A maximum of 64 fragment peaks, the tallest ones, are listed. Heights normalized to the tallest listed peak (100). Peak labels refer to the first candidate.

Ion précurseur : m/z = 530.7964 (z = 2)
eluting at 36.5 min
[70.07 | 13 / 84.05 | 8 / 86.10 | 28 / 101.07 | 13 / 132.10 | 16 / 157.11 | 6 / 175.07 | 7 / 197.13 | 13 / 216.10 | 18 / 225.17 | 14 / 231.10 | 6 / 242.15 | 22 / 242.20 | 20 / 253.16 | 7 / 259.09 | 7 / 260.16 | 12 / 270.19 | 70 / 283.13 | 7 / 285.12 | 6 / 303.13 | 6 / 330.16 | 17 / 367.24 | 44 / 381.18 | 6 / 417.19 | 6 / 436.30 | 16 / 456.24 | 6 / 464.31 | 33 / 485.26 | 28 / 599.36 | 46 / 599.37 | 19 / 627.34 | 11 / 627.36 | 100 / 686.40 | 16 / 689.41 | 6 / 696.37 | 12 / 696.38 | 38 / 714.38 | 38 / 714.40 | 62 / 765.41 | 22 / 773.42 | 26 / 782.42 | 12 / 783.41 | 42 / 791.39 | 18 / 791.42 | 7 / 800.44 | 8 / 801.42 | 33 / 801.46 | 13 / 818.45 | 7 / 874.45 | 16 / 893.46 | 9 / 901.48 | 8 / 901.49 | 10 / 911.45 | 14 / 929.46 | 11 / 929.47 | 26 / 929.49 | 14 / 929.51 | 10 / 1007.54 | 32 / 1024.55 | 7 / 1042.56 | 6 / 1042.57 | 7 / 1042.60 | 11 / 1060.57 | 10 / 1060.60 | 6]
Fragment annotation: 132.10 y1, 260.16 y2, 791.39 y7, 270.19 b2, 367.24 b3, 464.31 b4, 627.36 b5, 714.40 b6, 801.42 b7, 929.49 b8, 242.15 y2-H2O, 330.16 y3-NH3, 253.16 b2-NH3, 696.38 b6-H2O, 783.41 b7-H2O, 456.24 b8-H2O^2, 242.20 a2, 436.30 a4, 599.37 a5, 686.40 a6, 901.49 a8, 1060.57 precursor, 175.07 int. SS, 216.10 int. SQ, 285.12 int. SSQ-H2O, 303.13 int. SSQ, 86.10 Imm-L/I, 101.07 Imm-Q
Best hit: RLPPYSSQL
Confidence: 99%
Not ruled out: -
Chemical formula: C48H77N13O14
Intensity explained: 59%
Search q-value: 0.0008
Protein match: Probable E3 ubiquitin-protein ligase HERC1 (HERC1, Q15751)
Position in protein: 4816-4824

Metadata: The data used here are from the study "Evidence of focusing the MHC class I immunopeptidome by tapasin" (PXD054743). Species sampled: Homo sapiens. Conditions of this sample: strain: LCL 721.220; material: B-lymphoblast cell line; genotype: HLA-B*44:05 with tapasin; extract: MHC class I immunoaffinity purified peptides, acid eluted; fraction: 4. No enzymatic digestion preceded the measurement of these peptides. What were the spectra measured on? TripleTOF 5600.